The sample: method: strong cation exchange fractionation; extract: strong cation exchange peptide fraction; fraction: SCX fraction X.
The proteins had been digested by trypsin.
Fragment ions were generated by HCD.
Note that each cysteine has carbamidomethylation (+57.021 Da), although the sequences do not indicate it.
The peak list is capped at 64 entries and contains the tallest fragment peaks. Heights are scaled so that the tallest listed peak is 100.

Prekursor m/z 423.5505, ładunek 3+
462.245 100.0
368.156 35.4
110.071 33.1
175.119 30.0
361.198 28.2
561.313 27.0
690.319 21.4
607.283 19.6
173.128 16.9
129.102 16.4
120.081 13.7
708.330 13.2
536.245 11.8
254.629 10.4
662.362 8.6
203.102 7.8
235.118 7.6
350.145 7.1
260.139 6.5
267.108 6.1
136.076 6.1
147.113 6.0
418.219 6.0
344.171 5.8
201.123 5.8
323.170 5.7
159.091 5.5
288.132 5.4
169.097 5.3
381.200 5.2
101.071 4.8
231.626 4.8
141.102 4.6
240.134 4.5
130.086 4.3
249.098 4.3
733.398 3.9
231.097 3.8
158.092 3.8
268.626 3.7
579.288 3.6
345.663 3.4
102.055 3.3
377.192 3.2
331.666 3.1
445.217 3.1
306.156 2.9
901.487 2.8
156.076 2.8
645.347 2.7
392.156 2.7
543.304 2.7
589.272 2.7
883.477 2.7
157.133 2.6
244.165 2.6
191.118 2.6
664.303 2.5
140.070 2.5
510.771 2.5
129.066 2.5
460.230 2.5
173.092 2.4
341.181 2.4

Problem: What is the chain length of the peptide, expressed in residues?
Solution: Its length is 11 residues.

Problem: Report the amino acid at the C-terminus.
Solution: Residue: arginine (R).

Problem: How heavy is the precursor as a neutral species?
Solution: First m/z − 1.00728, then × 3: 1267.630 Da.

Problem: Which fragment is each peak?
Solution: 102.055 immonium E, 110.071 immonium H, 141.102 internal-PA-CO, 158.092 y1-NH3, 159.091 immonium W, 169.097 internal-PA, 173.092 internal-AT, 173.128 internal-TV-CO, 175.119 y1, 201.123 internal-TV, 203.102 a2, 231.097 b2, 231.626 y3(2+), 235.118 internal-HP, 240.134 internal-PAA, 249.098 internal-EH-H2O, 260.139 internal-TW-CO, 267.108 internal-EH, 268.626 b5(2+), 288.132 internal-TW, 306.156 internal-HPA, 323.170 y5-NH3(2+), 341.181 internal-PAAT, 344.171 y2-NH3, 345.663 b7-H2O(2+), 350.145 b3-H2O, 361.198 y2, 368.156 b3, 377.192 internal-HPAA, 445.217 y3-NH3, 462.245 y3, 510.771 y9-H2O(2+), 536.245 b5, 543.304 y4-H2O, 561.313 y4, 579.288 a6, 589.272 b6-H2O, 607.283 b6, 662.362 y5, 690.319 b7-H2O, 708.330 b7, 733.398 y6, 883.477 y8-H2O, 901.487 y8

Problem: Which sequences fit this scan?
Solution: TEHPAATVTWR (near certain)

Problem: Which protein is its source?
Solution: Obscurin (OBSCN, Q5VST9), residues 2939 to 2949.

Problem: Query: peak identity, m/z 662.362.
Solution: That peak, m/z 662.362, is y5: the last 5 residues (TVTWR), charge 1+.